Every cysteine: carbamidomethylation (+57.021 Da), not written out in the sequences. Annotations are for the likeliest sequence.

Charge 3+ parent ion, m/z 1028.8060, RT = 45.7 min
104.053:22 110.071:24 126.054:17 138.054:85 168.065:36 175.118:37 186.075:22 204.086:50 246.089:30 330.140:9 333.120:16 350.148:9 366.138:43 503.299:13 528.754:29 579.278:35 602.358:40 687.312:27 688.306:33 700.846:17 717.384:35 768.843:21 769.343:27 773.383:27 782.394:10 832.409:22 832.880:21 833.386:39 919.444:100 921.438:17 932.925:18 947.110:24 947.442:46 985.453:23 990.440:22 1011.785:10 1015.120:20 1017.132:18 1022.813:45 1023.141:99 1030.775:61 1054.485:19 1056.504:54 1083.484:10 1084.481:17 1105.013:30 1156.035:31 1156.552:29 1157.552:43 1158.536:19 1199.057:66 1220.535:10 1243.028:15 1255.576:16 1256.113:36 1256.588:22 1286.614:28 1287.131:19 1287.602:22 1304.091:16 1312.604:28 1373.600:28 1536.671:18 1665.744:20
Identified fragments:
175.118: y1 +R
503.299: y4 +TQV
602.358: y5 +V
717.384: y6 +D
832.409: y7 +D
919.444: y8 +S
1056.504: y9 +H
528.754: y9^2
1157.552: y10 +T
579.278: y10^2
1286.614: y11 +E
1373.600: y12 +S
687.312: y12^2
1536.671: y13 +Y
768.843: y13^2
832.880: y15^2 +GA
932.925: y17^2 +SL
990.440: y18^2 +D
1054.485: y19^2 +K
1105.013: y20^2 +T
1199.057: y22^2 +ST
1255.576: y23^2 +L
1312.604: y24^2 +N
947.110: y26^3 +SQ
246.089: b2 +MN
333.120: b3 +S
688.306: b6 +QNL
1220.535: b11
1083.484: b20^2
1304.091: y24-17^2
1022.813: precursor-18^3
1023.141: precursor-17^3
330.140: int NSQ
104.053: imm(M)
110.071: imm(H)
769.343: y13^2 iso1
833.386: y15^2 iso1
947.442: y26^3 iso1
First choice: MNSQNLSTTKDSLGAYSETHSDDVTQVR [confident]
PTMs: none | Elemental formula: C125H202N38O51S | Share of listed intensity explained: 63% | Source protein: WD repeat-containing protein 89 (WDR89, Q96FK6) | Precursor neutral mass: 3083.396 Da | Stretches of unproven order: M1-N2, S7-T8, S12-L13, G14-A15, T25-V27

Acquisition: This one is from Homo sapiens. The sample: extract: whole proteome; method: triplex SILAC (light/medium/heavy), basic reversed-phase fractionation, Q Exactive; silac mix: light lenalidomide 1 uM, medium lenalidomide 10 uM, heavy DMSO; fraction: 20. Protease for the digest: trypsin. Ion dissociation was performed by HCD.